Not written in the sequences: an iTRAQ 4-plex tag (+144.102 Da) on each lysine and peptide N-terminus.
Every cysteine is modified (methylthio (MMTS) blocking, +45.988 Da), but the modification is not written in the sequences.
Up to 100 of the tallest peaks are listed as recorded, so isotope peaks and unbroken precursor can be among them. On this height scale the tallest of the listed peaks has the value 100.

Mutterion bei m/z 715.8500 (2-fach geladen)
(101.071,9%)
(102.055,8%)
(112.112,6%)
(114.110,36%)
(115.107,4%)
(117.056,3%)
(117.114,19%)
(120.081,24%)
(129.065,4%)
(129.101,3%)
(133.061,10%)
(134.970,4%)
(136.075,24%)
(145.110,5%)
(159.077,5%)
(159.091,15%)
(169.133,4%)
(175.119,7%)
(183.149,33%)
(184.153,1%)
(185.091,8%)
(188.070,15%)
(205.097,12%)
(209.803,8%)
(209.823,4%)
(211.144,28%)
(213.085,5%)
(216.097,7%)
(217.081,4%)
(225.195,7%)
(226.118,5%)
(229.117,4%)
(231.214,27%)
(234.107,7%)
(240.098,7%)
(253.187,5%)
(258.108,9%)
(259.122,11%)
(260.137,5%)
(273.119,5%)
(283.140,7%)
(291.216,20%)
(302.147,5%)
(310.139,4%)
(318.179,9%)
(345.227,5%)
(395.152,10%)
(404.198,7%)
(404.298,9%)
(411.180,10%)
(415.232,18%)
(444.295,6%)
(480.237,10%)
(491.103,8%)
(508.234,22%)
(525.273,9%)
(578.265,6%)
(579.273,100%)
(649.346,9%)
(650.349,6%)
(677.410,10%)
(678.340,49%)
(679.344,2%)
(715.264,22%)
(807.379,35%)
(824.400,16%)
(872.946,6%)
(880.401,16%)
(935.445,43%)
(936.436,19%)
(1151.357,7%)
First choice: CTIAPFGIFGTN [very strong, 99%]
Theoretical neutral mass: 1429.6856 Da; Precursor mass error: -0.1 ppm; Backbone bonds with an ion: 6 of 11; Observed mass: 1429.685 Da; Peptide ends: one end was not made by the enzyme
Fragment assignments: b4 579.273, reporter ion 114.110, imm(F) 120.081, b3 508.234, reporter ion 117.114, int. PFGI 415.232, b7 880.401, b2 395.152, y1 133.061, a3 480.237, int. FGI 318.179, y2 234.107, y2-18 216.097, int. PFG 302.147, whole tag 145.110, y3-18 273.119, reporter ion 115.107, y2-17 217.081

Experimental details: The study's record names Triticum aestivum and Triticum turgidum subsp. durum. Sample details: material: wholemeal flour (grain); extract: total extractable protein (50% 1-propanol, Tris-HCl, DTT), tryptic peptides; itraq mix: control cultivar (114, 116) and ATI-silenced line (115, 117). Cleavage enzyme: trypsin. MS instrument: Q Exactive HF.